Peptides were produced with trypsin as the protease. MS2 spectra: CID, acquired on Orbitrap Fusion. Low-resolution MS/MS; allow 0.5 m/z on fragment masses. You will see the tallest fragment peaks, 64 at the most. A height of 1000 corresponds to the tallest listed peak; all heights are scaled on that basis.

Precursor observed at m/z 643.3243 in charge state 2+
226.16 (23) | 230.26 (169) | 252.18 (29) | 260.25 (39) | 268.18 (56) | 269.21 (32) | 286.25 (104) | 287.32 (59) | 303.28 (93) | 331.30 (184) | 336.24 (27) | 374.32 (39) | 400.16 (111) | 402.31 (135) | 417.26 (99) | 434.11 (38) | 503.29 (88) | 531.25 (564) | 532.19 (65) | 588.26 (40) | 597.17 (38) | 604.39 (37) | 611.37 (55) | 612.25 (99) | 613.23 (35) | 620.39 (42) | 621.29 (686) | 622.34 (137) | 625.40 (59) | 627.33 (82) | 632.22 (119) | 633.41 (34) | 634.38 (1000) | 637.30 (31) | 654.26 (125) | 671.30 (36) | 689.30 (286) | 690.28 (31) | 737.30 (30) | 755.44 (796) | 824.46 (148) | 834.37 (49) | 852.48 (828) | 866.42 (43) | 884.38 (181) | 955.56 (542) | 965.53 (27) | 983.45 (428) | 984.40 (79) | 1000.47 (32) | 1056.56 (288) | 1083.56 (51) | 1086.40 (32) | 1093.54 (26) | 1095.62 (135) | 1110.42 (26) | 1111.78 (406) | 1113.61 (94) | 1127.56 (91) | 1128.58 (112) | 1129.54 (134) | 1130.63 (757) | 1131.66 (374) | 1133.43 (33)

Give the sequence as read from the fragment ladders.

Precursor m/z 643.3243 at 2+ works out to 1284.634 Da neutral mass.

The y ladder begins at 19.018 (water plus a proton) and is read from the C-terminus:
y? 434.11: +415.09 = an open gap
y? 597.17: +163.06 = Y
y? 654.26: +57.09 = G
y? 755.44: +101.18 = T
y? 884.38: +128.94 = E
y? 955.56: +71.18 = A
Spacing between the final y ion and MH+: 330.08 = T with the terminal +229.16

With a proton (1.007) as the starting point, the b ladder from the N-terminus reads:
b1 331.30: +330.29 = T with the terminal +229.16
b2 402.31: +71.01 = A
b3 531.25: +128.94 = E
b4 632.22: +100.97 = T
b5 689.30: +57.08 = G
b6 852.48: +163.18 = Y
b7 983.45: +130.97 = M
b8 1111.78: +128.33 = Q
MH+ - H2O - last b ion: 155.85 = R

So the match is [TMT6plex]-TAETGYMQR, and its mass works out to 1284.634 Da.

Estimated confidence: 99%
Identified fragments: y2-NH3 286.25; y2 or a1 303.28; b1 331.30; a2 374.32; b2 402.31; y3-NH3 417.26; y3 434.11; a3 503.29; b3 531.25; b3 isotope 532.19; y4 597.17; a4 604.39; b4 632.22; b4 isotope 633.41; precursor-H2O²⁺ 634.38; y5-NH3 637.30; y5 654.26; b5-H2O 671.30; b5 689.30; b5 isotope 690.28; y6-H2O 737.30; y6 755.44; a6 824.46; b6-H2O 834.37; b6 852.48; y7-H2O 866.42; y7 884.38; y8 955.56; b7-H2O 965.53; b7 983.45; b7 isotope 984.40; a8 1083.56; b8-H2O 1093.54; b8 1111.78